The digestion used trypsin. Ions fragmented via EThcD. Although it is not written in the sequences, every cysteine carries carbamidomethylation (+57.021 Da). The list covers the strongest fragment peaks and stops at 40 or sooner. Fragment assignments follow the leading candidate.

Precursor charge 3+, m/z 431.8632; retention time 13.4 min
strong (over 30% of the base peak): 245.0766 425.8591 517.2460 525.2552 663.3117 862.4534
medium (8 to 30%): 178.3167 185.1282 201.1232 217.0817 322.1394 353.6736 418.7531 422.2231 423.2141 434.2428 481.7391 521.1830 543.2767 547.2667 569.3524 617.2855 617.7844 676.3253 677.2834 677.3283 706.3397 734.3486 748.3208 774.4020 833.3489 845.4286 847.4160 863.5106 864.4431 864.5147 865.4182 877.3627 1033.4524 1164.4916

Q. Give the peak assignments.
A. 434.24 [y4], 481.74 [y9(2+)], 525.26 [y10(2+) +S], 547.27 [z5], 774.40 [z7 +RA], 517.25 [z10(2+) +SGD], 245.08 [b2 +DE], 521.18 [c5], 677.28 [c6 +R], 748.32 [c7 +A], 877.36 [c8 +E], 1033.45 [c10 +VG], 1164.49 [c11 +M], 217.08 [a2], 425.86 [parent-H2O(3+)]

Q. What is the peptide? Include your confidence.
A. {"DESGDRAEVGMK": 0.99}

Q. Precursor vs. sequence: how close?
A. m/z (calc) = 431.8628; error = +0.8 ppm.

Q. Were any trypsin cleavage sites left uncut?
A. 1: after R6.